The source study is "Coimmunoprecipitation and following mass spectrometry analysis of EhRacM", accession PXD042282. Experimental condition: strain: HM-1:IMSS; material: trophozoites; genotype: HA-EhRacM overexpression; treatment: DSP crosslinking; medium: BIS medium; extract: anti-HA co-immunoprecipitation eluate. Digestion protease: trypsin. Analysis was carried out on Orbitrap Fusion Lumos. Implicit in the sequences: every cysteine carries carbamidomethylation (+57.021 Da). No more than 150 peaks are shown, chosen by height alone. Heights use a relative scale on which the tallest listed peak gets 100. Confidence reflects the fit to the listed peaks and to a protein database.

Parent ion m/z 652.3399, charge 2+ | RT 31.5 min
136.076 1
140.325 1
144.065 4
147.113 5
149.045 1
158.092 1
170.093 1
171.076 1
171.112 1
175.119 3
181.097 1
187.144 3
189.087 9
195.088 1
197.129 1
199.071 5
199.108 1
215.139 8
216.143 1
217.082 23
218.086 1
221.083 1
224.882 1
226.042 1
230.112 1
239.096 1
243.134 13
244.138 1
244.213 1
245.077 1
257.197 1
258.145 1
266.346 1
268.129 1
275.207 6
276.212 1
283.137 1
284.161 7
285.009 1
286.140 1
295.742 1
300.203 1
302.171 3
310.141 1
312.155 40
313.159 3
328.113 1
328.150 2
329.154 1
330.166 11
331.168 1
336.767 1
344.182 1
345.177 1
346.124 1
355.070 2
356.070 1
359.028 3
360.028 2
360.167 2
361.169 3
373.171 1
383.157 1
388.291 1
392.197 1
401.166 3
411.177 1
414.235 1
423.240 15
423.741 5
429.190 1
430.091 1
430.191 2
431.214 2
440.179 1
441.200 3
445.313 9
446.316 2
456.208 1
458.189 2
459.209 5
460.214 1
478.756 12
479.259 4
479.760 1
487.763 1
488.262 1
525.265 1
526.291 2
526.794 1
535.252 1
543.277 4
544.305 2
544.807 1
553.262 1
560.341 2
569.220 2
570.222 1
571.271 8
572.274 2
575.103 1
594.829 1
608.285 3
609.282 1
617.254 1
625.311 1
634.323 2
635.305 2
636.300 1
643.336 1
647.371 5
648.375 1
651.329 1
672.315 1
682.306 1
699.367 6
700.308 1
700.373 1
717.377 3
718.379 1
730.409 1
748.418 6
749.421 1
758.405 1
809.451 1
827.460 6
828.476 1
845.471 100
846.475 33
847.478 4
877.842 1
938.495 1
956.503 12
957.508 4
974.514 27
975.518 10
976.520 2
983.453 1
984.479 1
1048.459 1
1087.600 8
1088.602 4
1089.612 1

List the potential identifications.
DTIEPTSDGIKK
Match confidence: very high, 99%

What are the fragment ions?
845.471 is y8; 312.155 is b3-18; 846.475 is y8+i; 974.514 is y9; 217.082 is b2; 423.240 is y8(2+); 243.134 is int(IE); 956.503 is y9-18; 478.756 is y9-18(2+); 330.166 is b3; 975.518 is y9+i; 189.087 is a2; 445.313 is y4; 215.139 is int(TI); 1087.600 is y10; 571.271 is int(PTSDGI); 827.460 is y8-18; 748.418 is y7; 275.207 is y2; 199.071 is b2-18; 647.371 is y6; 459.209 is b4; 147.113 is y1; 423.741 is y8(2+)+i; 847.478 is y8+2i; 479.259 is y9-18(2+)+i; 957.508 is y9-18+i; 1088.602 is y10+i; 187.144 is int(TI-28); 441.200 is b4-18; 313.159 is b3-18+i; 401.166 is int(PTSD); 302.171 is a3; 544.305 is y10(2+); 560.341 is y5; 458.189 is int(PTSDG); 328.150 is int(EPT); 572.274 is int(PTSDGI)+i; 431.214 is a4; 976.520 is y9+2i; 446.316 is y4+i; 487.763 is y9(2+); 648.375 is y6+i; 218.086 is b2+i; 286.140 is int(PTS); 460.214 is b4+i; 414.235 is y8-18(2+); 257.197 is y2-18; 749.421 is y7+i; 199.108 is int(PT); 331.168 is b3+i; 643.336 is p-18(2+); 244.138 is int(IE)+i; 344.182 is int(TIE); 1089.612 is y10+2i; 171.112 is int(GI); 594.829 is y11(2+); 181.097 is int(PT-18); 310.141 is int(EPT-18); 730.409 is y7-18; 373.171 is int(SDGI); 488.262 is y9(2+)+i; 268.129 is int(PTS-18); 197.129 is int(TI-18); 276.212 is y2+i; 479.760 is y9-18(2+)+2i; 329.154 is int(EPT)+i; 216.143 is int(TI)+i; 388.291 is y3; 544.807 is y10(2+)+i